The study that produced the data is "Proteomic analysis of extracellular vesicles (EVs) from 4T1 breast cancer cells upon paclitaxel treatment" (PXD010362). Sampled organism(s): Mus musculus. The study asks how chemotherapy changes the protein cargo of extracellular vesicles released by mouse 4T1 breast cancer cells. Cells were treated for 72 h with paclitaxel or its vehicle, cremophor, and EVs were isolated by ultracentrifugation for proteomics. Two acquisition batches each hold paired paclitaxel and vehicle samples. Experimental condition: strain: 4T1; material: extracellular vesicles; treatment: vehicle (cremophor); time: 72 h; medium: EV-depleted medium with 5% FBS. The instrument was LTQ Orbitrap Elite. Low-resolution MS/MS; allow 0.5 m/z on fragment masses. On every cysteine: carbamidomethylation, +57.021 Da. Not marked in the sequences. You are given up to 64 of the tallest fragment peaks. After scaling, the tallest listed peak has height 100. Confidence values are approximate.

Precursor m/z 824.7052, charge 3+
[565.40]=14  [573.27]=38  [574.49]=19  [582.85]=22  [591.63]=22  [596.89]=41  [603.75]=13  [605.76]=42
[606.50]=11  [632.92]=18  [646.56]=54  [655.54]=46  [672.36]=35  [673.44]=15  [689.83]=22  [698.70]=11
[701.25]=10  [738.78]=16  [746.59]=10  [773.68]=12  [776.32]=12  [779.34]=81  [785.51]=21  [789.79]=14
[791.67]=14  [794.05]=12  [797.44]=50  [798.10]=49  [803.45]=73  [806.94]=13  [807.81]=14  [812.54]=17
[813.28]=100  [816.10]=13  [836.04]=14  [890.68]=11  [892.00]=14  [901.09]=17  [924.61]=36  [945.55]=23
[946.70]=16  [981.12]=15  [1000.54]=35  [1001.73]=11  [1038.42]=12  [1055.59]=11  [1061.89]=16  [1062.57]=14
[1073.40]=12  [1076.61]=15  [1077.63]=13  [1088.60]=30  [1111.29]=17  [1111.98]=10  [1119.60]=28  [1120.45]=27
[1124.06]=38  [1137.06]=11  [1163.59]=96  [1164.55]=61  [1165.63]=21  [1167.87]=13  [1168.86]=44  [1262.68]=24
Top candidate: HPDEM(ox)FWNHVSMCIVNGGGIR [very strong, 98%]
PTMs: oxidation on M5
Chemical formula: C106H158N32O31S3
Intensity explained: 36%
Source protein: 5'-nucleotidase (Nt5e, Q61503)
Organism: Mus musculus
Neutral mass: 2471.094 Da
Order not shown by the fragments: D3-N8, N16-R21
Assigned peaks: 573.27: y6; 605.76: b9++; 655.54: b10++; 672.36: y7; 673.44: y7 iso1; 689.83: b11-H2O++; 779.34: y20+++; 785.51: y8; 892.00: b14-H2O++; 901.09: b14++; 945.55: y9; 946.70: y9 iso1; 1073.40: b8; 1076.61: y10; 1119.60: y19++; 1163.59: y11; 1164.55: y11 iso1; 1262.68: y12